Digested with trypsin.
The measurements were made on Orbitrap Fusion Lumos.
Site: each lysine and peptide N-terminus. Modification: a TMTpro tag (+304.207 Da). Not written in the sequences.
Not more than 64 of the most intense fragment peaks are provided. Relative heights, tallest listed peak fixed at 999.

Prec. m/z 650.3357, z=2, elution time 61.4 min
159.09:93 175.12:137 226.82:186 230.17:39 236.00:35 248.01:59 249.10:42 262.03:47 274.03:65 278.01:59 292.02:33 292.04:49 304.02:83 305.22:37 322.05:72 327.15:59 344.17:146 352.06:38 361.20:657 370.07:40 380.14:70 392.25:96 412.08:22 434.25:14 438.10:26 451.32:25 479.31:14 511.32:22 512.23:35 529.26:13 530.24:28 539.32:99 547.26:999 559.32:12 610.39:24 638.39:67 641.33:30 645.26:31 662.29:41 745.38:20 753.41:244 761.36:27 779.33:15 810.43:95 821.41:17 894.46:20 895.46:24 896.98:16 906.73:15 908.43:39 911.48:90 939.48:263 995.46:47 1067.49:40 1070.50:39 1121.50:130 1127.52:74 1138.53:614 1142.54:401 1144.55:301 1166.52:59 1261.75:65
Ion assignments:
ion	m/z
imm(W)	159.09
y1	175.12
tag ion	305.22
y2-NH3	344.17
y2	361.20
b1	392.25
a2	511.32
y4-H2O	529.26
y4-NH3	530.24
b2	539.32
y4	547.26
a3	610.39
b3	638.39
p-H2O 2+	641.33
y5-NH3	645.26
y5	662.29
b4	753.41
y6	761.36
b5	810.43
y7	908.43
a6	911.48
b6	939.48
Best match: SFVDGEWR (high)
Formula: C53[13C]7H87N13[15N]2O17
Theoretical neutral mass: 1298.6580 Da
Error: -0.9 ppm
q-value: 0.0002
Precursor neutral mass: 1298.657 Da
Order taken from the database: none